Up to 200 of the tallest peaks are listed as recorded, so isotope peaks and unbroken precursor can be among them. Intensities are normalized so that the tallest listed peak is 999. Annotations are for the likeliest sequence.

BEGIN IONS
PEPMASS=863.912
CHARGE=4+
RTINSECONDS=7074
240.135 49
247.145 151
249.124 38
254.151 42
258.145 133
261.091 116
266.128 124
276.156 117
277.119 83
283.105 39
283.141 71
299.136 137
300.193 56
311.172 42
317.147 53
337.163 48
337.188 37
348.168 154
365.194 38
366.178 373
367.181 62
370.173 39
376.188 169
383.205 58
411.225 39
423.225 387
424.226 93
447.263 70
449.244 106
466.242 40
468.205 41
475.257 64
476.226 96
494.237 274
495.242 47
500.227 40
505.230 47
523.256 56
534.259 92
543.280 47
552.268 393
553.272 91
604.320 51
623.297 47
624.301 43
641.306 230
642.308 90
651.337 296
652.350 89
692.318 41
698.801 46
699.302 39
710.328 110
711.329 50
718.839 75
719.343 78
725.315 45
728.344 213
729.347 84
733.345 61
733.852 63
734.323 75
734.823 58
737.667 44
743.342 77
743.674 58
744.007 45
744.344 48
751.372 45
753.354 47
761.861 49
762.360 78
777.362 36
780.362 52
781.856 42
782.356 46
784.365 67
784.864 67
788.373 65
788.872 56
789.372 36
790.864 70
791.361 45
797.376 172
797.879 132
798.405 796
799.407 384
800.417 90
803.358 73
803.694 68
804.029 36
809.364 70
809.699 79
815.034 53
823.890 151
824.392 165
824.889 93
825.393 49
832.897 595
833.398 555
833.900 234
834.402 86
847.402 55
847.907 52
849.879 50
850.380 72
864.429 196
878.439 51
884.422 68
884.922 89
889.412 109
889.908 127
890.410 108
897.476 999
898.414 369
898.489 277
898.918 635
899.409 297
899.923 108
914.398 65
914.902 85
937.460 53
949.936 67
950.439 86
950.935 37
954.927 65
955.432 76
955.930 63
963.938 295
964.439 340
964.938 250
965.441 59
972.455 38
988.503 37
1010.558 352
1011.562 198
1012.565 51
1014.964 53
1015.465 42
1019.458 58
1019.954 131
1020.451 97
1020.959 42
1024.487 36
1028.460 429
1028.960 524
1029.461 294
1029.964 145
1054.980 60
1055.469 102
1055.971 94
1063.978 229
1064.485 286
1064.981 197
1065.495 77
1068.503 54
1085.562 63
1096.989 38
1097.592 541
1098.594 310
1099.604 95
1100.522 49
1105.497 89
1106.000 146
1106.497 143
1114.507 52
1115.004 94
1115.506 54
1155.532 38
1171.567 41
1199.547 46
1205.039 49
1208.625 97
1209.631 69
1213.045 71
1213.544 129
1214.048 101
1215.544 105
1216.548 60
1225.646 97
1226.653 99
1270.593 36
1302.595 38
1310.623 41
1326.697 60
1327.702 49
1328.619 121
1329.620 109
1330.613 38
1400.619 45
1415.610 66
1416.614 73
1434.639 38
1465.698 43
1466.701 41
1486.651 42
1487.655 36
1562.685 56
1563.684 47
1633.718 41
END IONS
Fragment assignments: 276.16: y2+ +EK | 423.23: y3+ +F | 552.27: y4+ +E | 651.34: y5+ +V | 798.41: y6+ +F | 897.48: y7+ +V | 449.24: y7++ | 1010.56: y8+ +L | 1097.59: y9+ +S | 1225.65: y10+ +Q | 1326.70: y11+ +T | 366.18: b3+ +EVH | 494.24: b4+ +Q | 641.31: b5+ +F | 728.34: b6+ +S | 972.46: b8+ +PF | 1215.54: b10+ +NE | 1328.62: b11+ +I | 1465.70: b12+ +H | 733.35: b12++ | 761.86: b13++ +G | 797.38: b14++ +A | 832.90: b15++ +A | 898.41: b16++ +M | 963.94: b17++ +M | 1028.46: b18++ +E | 1063.98: b19++ +A | 1114.51: b20++ +T | 743.34: b20+++ | 815.03: b22+++ +QS | 258.15: y2-H2O+ | 534.26: y4-H2O+ | 1208.63: y10-NH3+ | 604.32: y10-H2O++ | 348.17: b3-H2O+ | 476.23: b4-H2O+ | 623.30: b5-H2O+ | 710.33: b6-H2O+ | 1068.50: b9-H2O+ | 1310.62: b11-H2O+ | 788.37: b14-H2O++ | 823.89: b15-H2O++ | 889.41: b16-H2O++ | 954.93: b17-H2O++ | 1019.46: b18-H2O++ | 1019.95: b18-NH3++ | 1054.98: b19-H2O++ | 1055.47: b19-NH3++ | 1105.50: b20-H2O++ | 1213.05: b22-H2O++ | 1213.54: b22-NH3++ | 466.24: a4+ | 247.15: VF internal | 249.12: EF-CO internal | 261.09: ME internal | 277.12: EF internal | 299.14: TQS-H2O internal | 300.19: SLV internal | 317.15: TQS internal | 337.16: HGAA internal | 365.19: VHQ internal | 376.19: FVE internal | 447.26: SLVF internal | 475.26: VFVE internal | 500.23: HQFS internal | 505.23: VEFE internal | 523.26: FVEF internal | 367.18: b3+ isotope | 424.23: y3+ isotope | 495.24: b4+ isotope | 553.27: y4+ isotope | 642.31: b5+ isotope | 711.33: b6-H2O+ isotope | 729.35: b6+ isotope | 733.85: b12++ isotope | 743.67: b20+++ isotope | 744.01: b20+++ 2nd isotope | 744.34: b20+++ 3rd isotope | 762.36: b13++ isotope | 788.87: b14-H2O++ isotope | 789.37: b14-H2O++ 2nd isotope | 797.88: b14++ isotope | 799.41: y6+ isotope | 800.42: y6+ 2nd isotope | 824.39: b15-H2O++ isotope | 824.89: b15-H2O++ 2nd isotope | 825.39: b15-H2O++ 3rd isotope | 833.40: b15++ isotope | 833.90: b15++ 2nd isotope | 834.40: b15++ 3rd isotope | 889.91: b16-H2O++ isotope | 890.41: b16-H2O++ 2nd isotope | 898.92: b16++ isotope | 955.43: b17-H2O++ isotope | 955.93: b17-H2O++ 2nd isotope | 964.44: b17++ isotope | 964.94: b17++ 2nd isotope | 965.44: b17++ 3rd isotope | 1011.56: y8+ isotope | 1012.57: y8+ 2nd isotope | 1020.45: b18-NH3++ isotope | 1020.96: b18-NH3++ 2nd isotope | 1028.96: b18++ isotope | 1029.46: b18++ 2nd isotope | 1029.96: b18++ 3rd isotope | 1055.97: b19-NH3++ isotope | 1064.49: b19++ isotope | 1064.98: b19++ 2nd isotope | 1098.59: y9+ isotope | 1099.60: y9+ 2nd isotope | 1106.00: b20-H2O++ isotope | 1106.50: b20-H2O++ 2nd isotope | 1115.00: b20++ isotope | 1115.51: b20++ 2nd isotope | 1209.63: y10-NH3+ isotope | 1214.05: b22-NH3++ isotope | 1216.55: b10+ isotope | 1226.65: y10+ isotope | 1327.70: y11+ isotope | 1329.62: b11+ isotope | 1330.61: b11+ 2nd isotope | 1466.70: b12+ isotope
Sequences that fit:
* EVHQFSPFNEIHGAAMMEATQSLVFVEFEK | confident
Mods: none | Chemical formula: C156H230N38O47S2 | Monoisotopic mass: 3451.6217 Da | Explained intensity: 79% | Bond coverage: 24 of 29 | Protein match: Vitellogenin 2 (vtg2, Q1MTC4) | Protein's organism: Danio rerio | Order taken from the database: E1-H3, P7-F8, N9-E10, E29-K30

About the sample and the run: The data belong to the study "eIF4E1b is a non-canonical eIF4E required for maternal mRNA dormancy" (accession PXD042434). Taxonomy: Danio rerio. The digestion used trypsin. Fragmentation = HCD.